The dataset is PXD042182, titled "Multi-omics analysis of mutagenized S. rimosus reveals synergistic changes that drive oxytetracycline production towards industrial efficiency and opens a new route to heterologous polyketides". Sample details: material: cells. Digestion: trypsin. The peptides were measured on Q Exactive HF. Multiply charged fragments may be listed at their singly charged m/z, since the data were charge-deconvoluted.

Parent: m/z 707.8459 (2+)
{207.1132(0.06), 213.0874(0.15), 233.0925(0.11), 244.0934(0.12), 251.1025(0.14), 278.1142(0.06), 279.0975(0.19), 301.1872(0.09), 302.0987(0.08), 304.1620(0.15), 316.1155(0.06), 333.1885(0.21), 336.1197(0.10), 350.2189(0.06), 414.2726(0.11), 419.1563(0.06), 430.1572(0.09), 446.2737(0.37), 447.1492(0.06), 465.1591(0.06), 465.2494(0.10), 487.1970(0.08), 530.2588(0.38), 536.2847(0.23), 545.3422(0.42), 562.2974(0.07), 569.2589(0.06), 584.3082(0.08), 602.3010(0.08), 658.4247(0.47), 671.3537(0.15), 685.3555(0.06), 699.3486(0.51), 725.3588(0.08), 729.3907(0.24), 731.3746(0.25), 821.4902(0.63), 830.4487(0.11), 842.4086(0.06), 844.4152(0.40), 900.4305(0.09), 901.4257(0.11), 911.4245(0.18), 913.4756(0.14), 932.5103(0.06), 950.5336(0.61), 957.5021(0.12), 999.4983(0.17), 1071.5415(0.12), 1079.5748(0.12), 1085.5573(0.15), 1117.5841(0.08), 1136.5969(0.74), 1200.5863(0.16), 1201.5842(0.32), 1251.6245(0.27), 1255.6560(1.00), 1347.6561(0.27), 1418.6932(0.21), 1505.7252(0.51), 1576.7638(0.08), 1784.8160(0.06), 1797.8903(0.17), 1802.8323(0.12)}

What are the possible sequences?
1. YN(deam)GEEYLVLSAR: 0.99

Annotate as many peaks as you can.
{"a2": 251.1025, "b2": 279.0975, "int(N(deam)GE)": 302.0987, "int(GEE)": 316.1155, "y3": 333.1885, "b3": 336.1197, "y4": 446.2737, "b4-H2O": 447.1492, "b4": 465.1591, "y5": 545.3422, "y6": 658.4247, "y7": 821.4902, "y8": 950.5336, "y9": 1079.5748, "y10": 1136.5969, "y11": 1251.6245}